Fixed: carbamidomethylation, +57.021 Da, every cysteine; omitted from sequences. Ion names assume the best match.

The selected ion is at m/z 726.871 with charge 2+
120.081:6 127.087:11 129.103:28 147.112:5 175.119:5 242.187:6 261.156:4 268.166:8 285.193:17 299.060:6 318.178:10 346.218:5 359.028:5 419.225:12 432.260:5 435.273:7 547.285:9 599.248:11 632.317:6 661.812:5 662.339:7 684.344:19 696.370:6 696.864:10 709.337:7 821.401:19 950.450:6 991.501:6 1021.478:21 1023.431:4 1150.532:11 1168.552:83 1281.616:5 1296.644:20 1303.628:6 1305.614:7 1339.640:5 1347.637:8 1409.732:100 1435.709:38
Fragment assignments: 1168.552 [y10]; 129.103 [y1-H2O]; 1021.478 [y9]; 821.401 [y7]; 684.344 [y6]; 285.193 [b2]; 419.225 [y4]; 1150.532 [y10-H2O]; 318.178 [y3]; 547.285 [y5]; 268.166 [b2-NH3]; 120.081 [F immonium]; 950.450 [y8]; 1339.640 [y11]; 432.260 [b3]; 661.812 [y11-NH3 2+]; 147.112 [y1]; 261.156 [y2]
Ranking:
#1 IK(+43.01)FAEHHQTGNK: 0.45
#2 (+43.01)-IKFAEHHQTGNK: 0.30
#3 something else: 0.25
Localization is not certain.
Measured neutral mass: 1451.727 Da

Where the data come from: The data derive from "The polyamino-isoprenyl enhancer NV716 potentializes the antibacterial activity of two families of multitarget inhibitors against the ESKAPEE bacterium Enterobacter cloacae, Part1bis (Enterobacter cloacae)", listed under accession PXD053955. Origin (species): Enterobacter cloacae. The sample: strain: ATCC 23355; material: cell lysate; extract: streptavidin enrichment of click-labelled proteins. Enzyme used for proteolysis: trypsin. Spectra were acquired on Q Exactive Plus. Charge deconvolution was applied to those fragments whose charge was readable.